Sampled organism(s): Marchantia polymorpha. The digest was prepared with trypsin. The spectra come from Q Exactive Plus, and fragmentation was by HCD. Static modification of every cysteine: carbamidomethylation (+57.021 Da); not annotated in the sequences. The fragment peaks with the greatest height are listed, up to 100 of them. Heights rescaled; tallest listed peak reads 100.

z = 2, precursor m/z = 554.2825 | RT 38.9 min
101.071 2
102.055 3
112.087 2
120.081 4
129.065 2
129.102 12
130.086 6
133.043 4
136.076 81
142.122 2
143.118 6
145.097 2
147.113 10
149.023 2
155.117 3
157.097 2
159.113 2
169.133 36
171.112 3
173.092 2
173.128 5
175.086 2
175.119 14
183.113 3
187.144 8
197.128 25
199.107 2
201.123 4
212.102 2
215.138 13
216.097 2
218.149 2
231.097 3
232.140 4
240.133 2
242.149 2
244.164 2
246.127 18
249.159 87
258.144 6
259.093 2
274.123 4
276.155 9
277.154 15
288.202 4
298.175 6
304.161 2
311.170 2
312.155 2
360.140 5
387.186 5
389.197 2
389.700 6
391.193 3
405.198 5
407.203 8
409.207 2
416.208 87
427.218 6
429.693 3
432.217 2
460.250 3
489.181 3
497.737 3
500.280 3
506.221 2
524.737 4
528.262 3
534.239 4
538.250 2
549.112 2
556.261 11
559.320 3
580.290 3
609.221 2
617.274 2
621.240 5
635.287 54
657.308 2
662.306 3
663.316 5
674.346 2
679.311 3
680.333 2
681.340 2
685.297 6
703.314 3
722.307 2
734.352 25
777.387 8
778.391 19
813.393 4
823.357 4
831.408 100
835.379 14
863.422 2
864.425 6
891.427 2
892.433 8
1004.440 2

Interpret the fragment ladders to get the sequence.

The precursor ion (m/z 554.2825, charge 2+) has a neutral mass of 1106.550 Da.

y ladder, read from the C-terminal end, beginning with water plus a proton (19.018):
y1 147.113: +128.095 = K
y2 276.155: +129.042 = E
y3 405.198: +129.043 = E
y4 534.239: +129.041 = E
y5 635.287: +101.048 = T
y6 734.352: +99.065 = V
y7 831.408: +97.056 = P
Whole peptide (MH+) minus the last y ion: 276.15 = a gap that could be L/I + Y

Putting the steps together: [gap 276.15]PVTEEEK. This is not a full sequence.

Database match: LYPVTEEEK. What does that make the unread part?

The gap of 276.15 is LY, calculated 276.147.
Peptide mass: 1106.550 Da (calculated).

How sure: 99%
Ion assignments:
  831.408 y_7
  249.159 a_2
  416.208 y_7++
  136.076 immonium Y
  635.287 y_5
  169.133 int PV-CO
  734.352 y_6
  197.128 int PV
  277.154 b_2
  129.102 y_1-H2O
  556.261 int PVTEE
  147.113 y_1
  276.155 y_2
  407.203 y_7-H2O++
  298.175 int PVT
  258.144 y_2-H2O
  130.086 y_1-NH3
  427.218 int PVTE
  405.198 y_3
  360.140 int TEE
  387.186 y_3-H2O
  173.128 int VT-CO
  534.239 y_4
  201.123 int VT
  813.393 y_7-H2O
  497.737 y_8++
  102.055 immonium E
  231.097 int TE
  183.113 int VT-H2O
  489.181 int TEEE
  259.093 int EE
  617.274 y_5-H2O